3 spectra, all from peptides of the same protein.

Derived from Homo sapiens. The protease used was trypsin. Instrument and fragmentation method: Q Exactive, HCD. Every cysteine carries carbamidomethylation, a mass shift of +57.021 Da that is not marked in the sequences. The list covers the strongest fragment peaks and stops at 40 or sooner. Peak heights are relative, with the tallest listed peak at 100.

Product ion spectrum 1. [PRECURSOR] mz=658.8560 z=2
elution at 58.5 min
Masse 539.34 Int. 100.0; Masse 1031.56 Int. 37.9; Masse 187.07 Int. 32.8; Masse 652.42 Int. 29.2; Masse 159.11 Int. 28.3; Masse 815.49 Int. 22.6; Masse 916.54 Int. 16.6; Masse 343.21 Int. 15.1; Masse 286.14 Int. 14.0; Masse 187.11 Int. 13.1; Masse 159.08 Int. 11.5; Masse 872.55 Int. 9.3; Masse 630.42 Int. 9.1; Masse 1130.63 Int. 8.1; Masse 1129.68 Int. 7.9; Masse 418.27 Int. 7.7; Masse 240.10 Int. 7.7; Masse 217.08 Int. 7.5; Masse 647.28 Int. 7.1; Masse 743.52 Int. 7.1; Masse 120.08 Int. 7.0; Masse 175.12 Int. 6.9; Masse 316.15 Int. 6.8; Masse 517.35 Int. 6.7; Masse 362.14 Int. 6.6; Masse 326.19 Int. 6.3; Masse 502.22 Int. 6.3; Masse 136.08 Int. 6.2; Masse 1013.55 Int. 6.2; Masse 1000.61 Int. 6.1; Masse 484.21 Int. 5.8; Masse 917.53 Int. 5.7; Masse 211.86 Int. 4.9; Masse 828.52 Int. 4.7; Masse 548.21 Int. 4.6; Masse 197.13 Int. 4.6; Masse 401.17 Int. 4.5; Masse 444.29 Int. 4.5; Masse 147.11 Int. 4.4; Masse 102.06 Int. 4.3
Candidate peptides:
  DAVDTYIPVPAR | very high, 99%
Peak labels:
Masse 539.34 Int. 100.0 y5; Masse 1031.56 Int. 37.9 y9; Masse 187.07 Int. 32.8 b2; Masse 652.42 Int. 29.2 y6; Masse 159.11 Int. 28.3 unknown; Masse 815.49 Int. 22.6 y7; Masse 916.54 Int. 16.6 y8; Masse 343.21 Int. 15.1 y3; Masse 286.14 Int. 14.0 b3; Masse 187.11 Int. 13.1 unknown; Masse 159.08 Int. 11.5 a2; Masse 872.55 Int. 9.3 unknown; Masse 630.42 Int. 9.1 unknown; Masse 1130.63 Int. 8.1 y10; Masse 1129.68 Int. 7.9 unknown; Masse 418.27 Int. 7.7 unknown; Masse 240.10 Int. 7.7 unknown; Masse 217.08 Int. 7.5 DT internal; Masse 647.28 Int. 7.1 b6-18; Masse 743.52 Int. 7.1 unknown; Masse 120.08 Int. 7.0 unknown; Masse 175.12 Int. 6.9 y1; Masse 316.15 Int. 6.8 VDT internal; Masse 517.35 Int. 6.7 unknown; Masse 362.14 Int. 6.6 unknown; Masse 326.19 Int. 6.3 y3-17; Masse 502.22 Int. 6.3 b5; Masse 136.08 Int. 6.2 Imm-Y; Masse 1013.55 Int. 6.2 y9-18; Masse 1000.61 Int. 6.1 unknown; Masse 484.21 Int. 5.8 b5-18; Masse 917.53 Int. 5.7 unknown; Masse 211.86 Int. 4.9 unknown; Masse 828.52 Int. 4.7 unknown; Masse 548.21 Int. 4.6 unknown; Masse 197.13 Int. 4.6 PV internal; Masse 401.17 Int. 4.5 b4; Masse 444.29 Int. 4.5 unknown; Masse 147.11 Int. 4.4 unknown; Masse 102.06 Int. 4.3 unknown

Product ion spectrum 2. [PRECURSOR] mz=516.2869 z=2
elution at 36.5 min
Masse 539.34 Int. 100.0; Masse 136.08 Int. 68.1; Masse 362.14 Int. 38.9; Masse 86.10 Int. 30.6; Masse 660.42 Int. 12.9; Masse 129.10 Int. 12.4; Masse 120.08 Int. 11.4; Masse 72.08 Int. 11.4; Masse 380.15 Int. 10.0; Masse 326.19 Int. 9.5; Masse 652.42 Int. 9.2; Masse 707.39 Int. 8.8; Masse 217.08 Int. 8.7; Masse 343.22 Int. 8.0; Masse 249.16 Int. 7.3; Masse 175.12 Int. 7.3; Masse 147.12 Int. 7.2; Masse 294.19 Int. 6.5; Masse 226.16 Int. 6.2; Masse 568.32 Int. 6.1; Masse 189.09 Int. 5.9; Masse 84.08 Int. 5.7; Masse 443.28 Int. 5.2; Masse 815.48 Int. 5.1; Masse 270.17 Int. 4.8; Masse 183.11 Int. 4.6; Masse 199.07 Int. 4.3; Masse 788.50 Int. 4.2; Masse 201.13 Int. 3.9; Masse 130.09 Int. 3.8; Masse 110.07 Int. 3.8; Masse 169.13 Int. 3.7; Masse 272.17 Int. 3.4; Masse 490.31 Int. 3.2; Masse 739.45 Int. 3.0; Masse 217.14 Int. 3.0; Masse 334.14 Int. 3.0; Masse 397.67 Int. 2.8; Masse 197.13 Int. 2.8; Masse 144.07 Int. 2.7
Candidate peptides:
  DTYIPVPAR | very high, 99%
Peak labels:
Masse 539.34 Int. 100.0 y5; Masse 136.08 Int. 68.1 Imm-Y; Masse 362.14 Int. 38.9 b3-18; Masse 86.10 Int. 30.6 Imm-L/I; Masse 660.42 Int. 12.9 unknown; Masse 129.10 Int. 12.4 unknown; Masse 120.08 Int. 11.4 unknown; Masse 72.08 Int. 11.4 Imm-V; Masse 380.15 Int. 10.0 b3; Masse 326.19 Int. 9.5 y3-17; Masse 652.42 Int. 9.2 y6; Masse 707.39 Int. 8.8 unknown; Masse 217.08 Int. 8.7 b2; Masse 343.22 Int. 8.0 y3; Masse 249.16 Int. 7.3 unknown; Masse 175.12 Int. 7.3 y1; Masse 147.12 Int. 7.2 unknown; Masse 294.19 Int. 6.5 PVP internal; Masse 226.16 Int. 6.2 unknown; Masse 568.32 Int. 6.1 unknown; Masse 189.09 Int. 5.9 a2; Masse 84.08 Int. 5.7 unknown; Masse 443.28 Int. 5.2 unknown; Masse 815.48 Int. 5.1 y7; Masse 270.17 Int. 4.8 y5(2+); Masse 183.11 Int. 4.6 unknown; Masse 199.07 Int. 4.3 b2-18; Masse 788.50 Int. 4.2 unknown; Masse 201.13 Int. 3.9 unknown; Masse 130.09 Int. 3.8 unknown; Masse 110.07 Int. 3.8 unknown; Masse 169.13 Int. 3.7 PV-28 internal; Masse 272.17 Int. 3.4 unknown; Masse 490.31 Int. 3.2 unknown; Masse 739.45 Int. 3.0 unknown; Masse 217.14 Int. 3.0 unknown; Masse 334.14 Int. 3.0 unknown; Masse 397.67 Int. 2.8 unknown; Masse 197.13 Int. 2.8 PV internal; Masse 144.07 Int. 2.7 unknown

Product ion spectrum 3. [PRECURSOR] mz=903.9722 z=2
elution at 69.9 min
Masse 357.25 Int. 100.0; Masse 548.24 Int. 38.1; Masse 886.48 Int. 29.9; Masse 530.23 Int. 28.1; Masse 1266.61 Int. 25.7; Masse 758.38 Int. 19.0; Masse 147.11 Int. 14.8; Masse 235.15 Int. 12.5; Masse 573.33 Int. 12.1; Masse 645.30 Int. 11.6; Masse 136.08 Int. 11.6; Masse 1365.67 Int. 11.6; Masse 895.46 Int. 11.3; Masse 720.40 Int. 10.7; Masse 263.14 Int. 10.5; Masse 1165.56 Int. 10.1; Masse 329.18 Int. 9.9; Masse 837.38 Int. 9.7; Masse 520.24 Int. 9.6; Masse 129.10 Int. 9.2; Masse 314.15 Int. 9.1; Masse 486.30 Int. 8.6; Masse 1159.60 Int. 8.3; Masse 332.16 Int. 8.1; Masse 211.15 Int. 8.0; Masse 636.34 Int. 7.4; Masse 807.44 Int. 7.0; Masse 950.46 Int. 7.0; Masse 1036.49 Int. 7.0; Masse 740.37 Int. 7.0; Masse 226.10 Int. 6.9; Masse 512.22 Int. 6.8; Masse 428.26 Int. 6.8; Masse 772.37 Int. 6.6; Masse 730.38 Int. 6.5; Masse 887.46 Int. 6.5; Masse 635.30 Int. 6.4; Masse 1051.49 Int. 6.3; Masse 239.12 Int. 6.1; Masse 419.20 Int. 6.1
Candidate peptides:
  IGTGLVTNTLAMTEEEK | very high, 99%
Peak labels:
Masse 357.25 Int. 100.0 unknown; Masse 548.24 Int. 38.1 unknown; Masse 886.48 Int. 29.9 unknown; Masse 530.23 Int. 28.1 unknown; Masse 1266.61 Int. 25.7 y11; Masse 758.38 Int. 19.0 unknown; Masse 147.11 Int. 14.8 y1; Masse 235.15 Int. 12.5 unknown; Masse 573.33 Int. 12.1 unknown; Masse 645.30 Int. 11.6 unknown; Masse 136.08 Int. 11.6 unknown; Masse 1365.67 Int. 11.6 y12; Masse 895.46 Int. 11.3 prec-17(2+); Masse 720.40 Int. 10.7 unknown; Masse 263.14 Int. 10.5 unknown; Masse 1165.56 Int. 10.1 y10; Masse 329.18 Int. 9.9 b4; Masse 837.38 Int. 9.7 y7; Masse 520.24 Int. 9.6 unknown; Masse 129.10 Int. 9.2 y1-18; Masse 314.15 Int. 9.1 unknown; Masse 486.30 Int. 8.6 unknown; Masse 1159.60 Int. 8.3 unknown; Masse 332.16 Int. 8.1 unknown; Masse 211.15 Int. 8.0 unknown; Masse 636.34 Int. 7.4 unknown; Masse 807.44 Int. 7.0 unknown; Masse 950.46 Int. 7.0 y8; Masse 1036.49 Int. 7.0 unknown; Masse 740.37 Int. 7.0 unknown; Masse 226.10 Int. 6.9 unknown; Masse 512.22 Int. 6.8 unknown; Masse 428.26 Int. 6.8 unknown; Masse 772.37 Int. 6.6 unknown; Masse 730.38 Int. 6.5 unknown; Masse 887.46 Int. 6.5 unknown; Masse 635.30 Int. 6.4 y5; Masse 1051.49 Int. 6.3 y9; Masse 239.12 Int. 6.1 unknown; Masse 419.20 Int. 6.1 unknown

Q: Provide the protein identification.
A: Elongation factor Tu, mitochondrial (TUFM, P49411).

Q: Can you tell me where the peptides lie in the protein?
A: DAVDTYIPVPAR (244-255), DTYIPVPAR (247-255), IGTGLVTNTLAMTEEEK (434-450).

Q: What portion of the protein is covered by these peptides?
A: 6% coverage, from 29 of 455 residues.